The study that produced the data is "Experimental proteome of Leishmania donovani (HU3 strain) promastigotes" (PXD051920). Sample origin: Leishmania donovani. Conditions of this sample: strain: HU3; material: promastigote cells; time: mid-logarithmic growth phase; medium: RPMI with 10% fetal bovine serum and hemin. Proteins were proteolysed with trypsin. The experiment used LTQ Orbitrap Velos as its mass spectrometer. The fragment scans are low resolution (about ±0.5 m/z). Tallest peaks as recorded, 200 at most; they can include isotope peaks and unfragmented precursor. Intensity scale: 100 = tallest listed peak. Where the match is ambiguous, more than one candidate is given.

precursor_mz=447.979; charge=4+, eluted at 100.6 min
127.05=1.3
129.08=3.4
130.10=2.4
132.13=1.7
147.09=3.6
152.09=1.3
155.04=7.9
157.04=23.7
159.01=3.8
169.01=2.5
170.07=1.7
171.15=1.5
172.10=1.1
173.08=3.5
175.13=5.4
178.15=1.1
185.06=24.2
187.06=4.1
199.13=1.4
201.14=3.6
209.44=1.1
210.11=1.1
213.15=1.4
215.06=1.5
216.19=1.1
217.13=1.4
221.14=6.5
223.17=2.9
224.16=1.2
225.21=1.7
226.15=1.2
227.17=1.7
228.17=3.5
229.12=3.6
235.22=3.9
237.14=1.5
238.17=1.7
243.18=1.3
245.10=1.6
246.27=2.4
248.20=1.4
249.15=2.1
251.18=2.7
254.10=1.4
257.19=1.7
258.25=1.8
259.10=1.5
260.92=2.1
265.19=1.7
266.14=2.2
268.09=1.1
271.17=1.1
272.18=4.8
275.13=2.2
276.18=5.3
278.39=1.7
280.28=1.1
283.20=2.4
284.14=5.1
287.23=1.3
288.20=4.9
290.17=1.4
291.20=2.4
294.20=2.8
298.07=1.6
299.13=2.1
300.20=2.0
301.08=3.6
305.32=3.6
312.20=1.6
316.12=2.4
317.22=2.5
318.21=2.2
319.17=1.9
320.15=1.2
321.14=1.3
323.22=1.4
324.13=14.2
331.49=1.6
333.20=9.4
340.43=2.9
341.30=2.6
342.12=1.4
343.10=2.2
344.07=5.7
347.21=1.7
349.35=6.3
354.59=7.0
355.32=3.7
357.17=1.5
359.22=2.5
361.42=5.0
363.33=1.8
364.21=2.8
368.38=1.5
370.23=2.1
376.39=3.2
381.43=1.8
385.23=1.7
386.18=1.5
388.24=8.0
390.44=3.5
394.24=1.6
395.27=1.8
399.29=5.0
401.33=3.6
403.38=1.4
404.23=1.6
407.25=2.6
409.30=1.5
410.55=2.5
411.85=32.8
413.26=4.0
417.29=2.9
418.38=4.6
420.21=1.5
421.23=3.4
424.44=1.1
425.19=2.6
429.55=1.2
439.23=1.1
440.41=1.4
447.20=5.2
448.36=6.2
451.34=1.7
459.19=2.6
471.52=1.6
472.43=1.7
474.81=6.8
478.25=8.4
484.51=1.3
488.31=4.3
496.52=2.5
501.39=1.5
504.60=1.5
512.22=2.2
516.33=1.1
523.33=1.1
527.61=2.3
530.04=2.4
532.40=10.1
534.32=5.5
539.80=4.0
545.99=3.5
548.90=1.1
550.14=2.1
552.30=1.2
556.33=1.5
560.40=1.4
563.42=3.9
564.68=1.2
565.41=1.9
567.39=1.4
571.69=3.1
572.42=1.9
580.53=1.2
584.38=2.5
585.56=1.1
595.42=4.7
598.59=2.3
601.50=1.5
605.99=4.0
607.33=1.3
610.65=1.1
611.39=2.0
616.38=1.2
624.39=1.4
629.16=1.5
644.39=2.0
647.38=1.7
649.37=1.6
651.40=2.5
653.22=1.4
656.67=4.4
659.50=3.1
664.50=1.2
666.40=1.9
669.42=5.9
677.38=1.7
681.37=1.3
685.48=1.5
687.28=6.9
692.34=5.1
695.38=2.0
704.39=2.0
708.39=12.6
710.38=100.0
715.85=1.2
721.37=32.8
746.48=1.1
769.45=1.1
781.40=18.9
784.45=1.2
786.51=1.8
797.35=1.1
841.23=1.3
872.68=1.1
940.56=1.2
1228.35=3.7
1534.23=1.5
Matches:
1) GPWHTFDVKPGQYTR, probability 0.99
Chemical formula: C83H117N23O22; Share of listed intensity explained: 18%; Bond coverage: 8 of 14; Observed mass: 1787.887 Da; Order taken from the database: G1-P2, W3-H4, V8-K9, P10-Y13
Peak assignments: 721.37: y(6), 157.04: y(1)-H2O, 324.13: b(3)-NH3, 708.39: b(6)-H2O, 532.40: y(9)++, 478.25: b(4), 155.04: b(2), 474.81: y(8)++, 175.13: y(1), 276.18: y(2), 605.99: y(10)++, 159.01: immonium W